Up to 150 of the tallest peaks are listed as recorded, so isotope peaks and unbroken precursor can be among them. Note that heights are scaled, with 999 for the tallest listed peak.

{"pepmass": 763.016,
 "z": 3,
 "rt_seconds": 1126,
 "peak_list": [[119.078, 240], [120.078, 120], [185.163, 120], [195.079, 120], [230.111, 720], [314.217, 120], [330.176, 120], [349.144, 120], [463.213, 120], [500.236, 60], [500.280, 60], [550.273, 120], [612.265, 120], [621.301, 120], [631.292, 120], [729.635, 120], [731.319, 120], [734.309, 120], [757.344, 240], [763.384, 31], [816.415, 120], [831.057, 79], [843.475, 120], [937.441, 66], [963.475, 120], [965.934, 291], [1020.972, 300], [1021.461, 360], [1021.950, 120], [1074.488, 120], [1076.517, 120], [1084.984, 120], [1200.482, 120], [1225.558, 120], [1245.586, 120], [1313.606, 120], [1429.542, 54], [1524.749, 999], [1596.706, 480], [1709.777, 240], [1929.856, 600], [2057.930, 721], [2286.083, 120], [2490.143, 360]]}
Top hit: TQQGYIEEFDRGQNPEGYR, 90%
PTMs: none; Formula: C98H143N29O35; Bonds covered: 6 of 18; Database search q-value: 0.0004; Neutral mass: 2286.026 Da; Order not fixed by the main ion series: T1-Q2, G4-Y5, E7-D10, R11-N14, P15-R19
Peak assignments:
120.08	imm. F
230.11	b2
330.18	a3
463.21	internal GYIE
621.30	y5
757.34	parent-17(3+)
1020.97	y17-17(2+)
1076.52	y9
1084.98	y18-17(2+)
1596.71	y13
1709.78	y14
1929.86	y16
2057.93	y17

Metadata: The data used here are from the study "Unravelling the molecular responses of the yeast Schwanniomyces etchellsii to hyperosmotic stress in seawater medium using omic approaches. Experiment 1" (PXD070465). The sample: organism: Schwanniomyces etchellsii; strain: CECT 11406; material: yeast cells. The proteins underwent trypsin digestion. Analysis was carried out on TripleTOF 6600+.